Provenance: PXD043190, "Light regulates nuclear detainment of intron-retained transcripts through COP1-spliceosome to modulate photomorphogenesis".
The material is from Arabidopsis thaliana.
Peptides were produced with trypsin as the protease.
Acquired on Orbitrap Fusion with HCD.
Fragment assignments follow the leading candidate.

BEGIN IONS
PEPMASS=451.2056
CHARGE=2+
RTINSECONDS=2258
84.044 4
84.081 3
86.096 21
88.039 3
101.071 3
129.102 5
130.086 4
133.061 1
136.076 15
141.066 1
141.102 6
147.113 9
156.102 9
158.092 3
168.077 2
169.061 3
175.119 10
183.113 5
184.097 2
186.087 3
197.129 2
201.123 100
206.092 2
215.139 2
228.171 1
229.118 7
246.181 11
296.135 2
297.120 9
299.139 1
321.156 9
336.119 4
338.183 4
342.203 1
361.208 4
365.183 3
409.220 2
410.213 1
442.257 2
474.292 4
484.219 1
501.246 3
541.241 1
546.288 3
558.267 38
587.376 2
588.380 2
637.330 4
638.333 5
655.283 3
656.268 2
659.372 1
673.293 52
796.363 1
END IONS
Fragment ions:
86.096: Imm-L/I
88.039: a1
136.076: Imm-Y
158.092: y1-NH3
175.119: y1
201.123: a2
229.118: b2
321.156: y2-NH3
336.119: internal DGY
338.183: y2
484.219: y3-NH3
501.246: y3
541.241: y4-NH3
558.267: y4
655.283: y5-H2O
656.268: y5-NH3
673.293: y5
Matches:
  DIDGYYR 0.99
Matched intensity: 69%
Cleavages seen: 5 of 6
Measured neutral mass: 900.397 Da
Specificity: one end was not made by the enzyme